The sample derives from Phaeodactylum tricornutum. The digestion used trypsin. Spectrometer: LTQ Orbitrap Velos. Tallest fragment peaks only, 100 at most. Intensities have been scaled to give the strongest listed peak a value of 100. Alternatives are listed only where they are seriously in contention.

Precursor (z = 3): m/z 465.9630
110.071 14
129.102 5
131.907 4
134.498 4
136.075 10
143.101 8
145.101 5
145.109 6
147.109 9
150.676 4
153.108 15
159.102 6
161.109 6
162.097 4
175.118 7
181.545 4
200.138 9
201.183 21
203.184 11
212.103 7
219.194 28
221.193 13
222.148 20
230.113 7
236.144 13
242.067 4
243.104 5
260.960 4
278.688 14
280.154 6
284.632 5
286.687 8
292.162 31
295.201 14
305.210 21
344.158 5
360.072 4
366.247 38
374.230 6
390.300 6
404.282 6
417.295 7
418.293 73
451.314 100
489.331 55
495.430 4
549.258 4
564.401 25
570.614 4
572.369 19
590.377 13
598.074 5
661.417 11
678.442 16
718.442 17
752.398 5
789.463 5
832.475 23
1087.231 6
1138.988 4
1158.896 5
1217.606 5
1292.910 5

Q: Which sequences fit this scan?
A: [iTRAQ8plex]-LATQNLK[iTRAQ8plex] (confidence 0.98)

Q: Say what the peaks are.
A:
  451.314 y1
  564.401 y2
  678.442 y3
  418.293 b1
  489.331 b2
  590.377 b3
  718.442 b4
  832.475 b5
  661.417 y3-NH3
  789.463 y4-NH3
  572.369 b3-H2O
  390.300 a1
  212.103 int. TQ-H2O
  230.113 int. TQ
  305.210 whole tag

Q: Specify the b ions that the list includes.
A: b1, b2, b3, b4 and b5.

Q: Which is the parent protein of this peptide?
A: Large ribosomal subunit protein uL4c (rpl4, A0T0H9), residues 172 to 178.

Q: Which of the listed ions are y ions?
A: y1, y2 and y3.

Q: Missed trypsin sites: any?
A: Zero.